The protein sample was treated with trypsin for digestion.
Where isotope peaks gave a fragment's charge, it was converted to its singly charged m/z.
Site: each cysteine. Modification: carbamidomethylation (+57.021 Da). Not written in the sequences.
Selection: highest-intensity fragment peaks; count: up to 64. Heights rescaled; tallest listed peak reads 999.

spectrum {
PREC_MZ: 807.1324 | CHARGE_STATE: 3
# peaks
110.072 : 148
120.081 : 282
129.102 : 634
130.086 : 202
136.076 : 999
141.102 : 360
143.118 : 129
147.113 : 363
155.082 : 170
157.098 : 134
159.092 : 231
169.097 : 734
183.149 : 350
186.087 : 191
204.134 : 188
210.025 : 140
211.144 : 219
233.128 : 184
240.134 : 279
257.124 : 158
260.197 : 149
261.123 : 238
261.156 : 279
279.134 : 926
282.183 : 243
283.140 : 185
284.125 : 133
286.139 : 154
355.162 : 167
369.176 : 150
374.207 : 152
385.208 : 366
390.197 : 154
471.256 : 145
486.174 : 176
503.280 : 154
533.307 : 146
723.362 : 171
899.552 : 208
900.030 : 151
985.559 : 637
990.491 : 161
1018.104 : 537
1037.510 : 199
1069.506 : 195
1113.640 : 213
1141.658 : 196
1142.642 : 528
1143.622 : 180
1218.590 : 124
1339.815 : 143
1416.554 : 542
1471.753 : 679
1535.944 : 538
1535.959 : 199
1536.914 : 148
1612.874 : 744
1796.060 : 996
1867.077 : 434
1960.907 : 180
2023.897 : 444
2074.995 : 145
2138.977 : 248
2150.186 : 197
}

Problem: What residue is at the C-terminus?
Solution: K (lysine).

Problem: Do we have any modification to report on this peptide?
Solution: Negative.

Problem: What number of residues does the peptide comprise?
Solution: It has 23 residues.

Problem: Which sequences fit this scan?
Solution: {"VGIDPAAPYPVLLKPVTLEELGK": 0.99}

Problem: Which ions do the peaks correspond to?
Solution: 147.113 y1 +K, 204.134 y2 +G, 985.559 y9, 1113.640 y10 +K, 1339.815 y12 +LL, 1535.944 y14 +PV, 1796.060 y16 +PY, 1867.077 y17 +A, 1018.104 y19^2 +PA, 2150.186 y20 +D, 157.098 b2 +VG, 385.208 b4 +ID, 130.086 y1-NH3, 129.102 a2, 240.134 int(PAA), 284.125 int(DPA), 286.139 int(GID), 355.162 int(DPAA), 136.076 imm Y

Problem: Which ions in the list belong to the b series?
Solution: b2 and b4.

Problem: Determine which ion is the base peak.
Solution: At m/z 136.076: imm Y, corresponding to the immonium ion of tyrosine.

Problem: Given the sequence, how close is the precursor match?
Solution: The calculated m/z equals 807.1331; accordingly, the error equals -0.8 ppm.